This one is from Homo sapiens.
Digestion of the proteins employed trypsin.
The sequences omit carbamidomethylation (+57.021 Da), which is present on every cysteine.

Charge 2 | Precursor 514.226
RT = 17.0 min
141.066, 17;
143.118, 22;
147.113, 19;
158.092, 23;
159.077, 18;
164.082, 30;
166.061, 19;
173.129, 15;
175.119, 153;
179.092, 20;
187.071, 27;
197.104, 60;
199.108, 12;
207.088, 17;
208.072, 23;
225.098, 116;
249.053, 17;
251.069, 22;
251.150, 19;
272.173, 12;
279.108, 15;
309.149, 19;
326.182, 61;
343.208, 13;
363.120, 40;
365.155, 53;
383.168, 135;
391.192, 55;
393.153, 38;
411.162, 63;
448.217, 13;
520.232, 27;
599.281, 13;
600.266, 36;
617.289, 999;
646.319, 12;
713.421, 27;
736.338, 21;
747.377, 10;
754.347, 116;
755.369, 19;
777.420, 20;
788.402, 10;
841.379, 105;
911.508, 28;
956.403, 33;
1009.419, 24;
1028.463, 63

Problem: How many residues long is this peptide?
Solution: Residue count: 9.

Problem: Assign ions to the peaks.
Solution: {"175.119": "y(1) +R", "391.192": "y(3) +SE", "520.232": "y(4) +E", "617.289": "y(5) +P", "309.149": "y(5)^2", "754.347": "y(6) +H", "841.379": "y(7) +S", "956.403": "y(8) +D", "187.071": "b(2) +AD", "411.162": "b(4) +SH", "158.092": "y(1)-17", "599.281": "y(5)-18", "600.266": "y(5)-17", "736.338": "y(6)-18", "393.153": "b(4)-18", "159.077": "a(2)", "383.168": "a(4)", "197.104": "int(SH-28)", "207.088": "int(SH-18)", "225.098": "int(SH)"}

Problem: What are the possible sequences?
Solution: {"ADSHPESER": 0.99}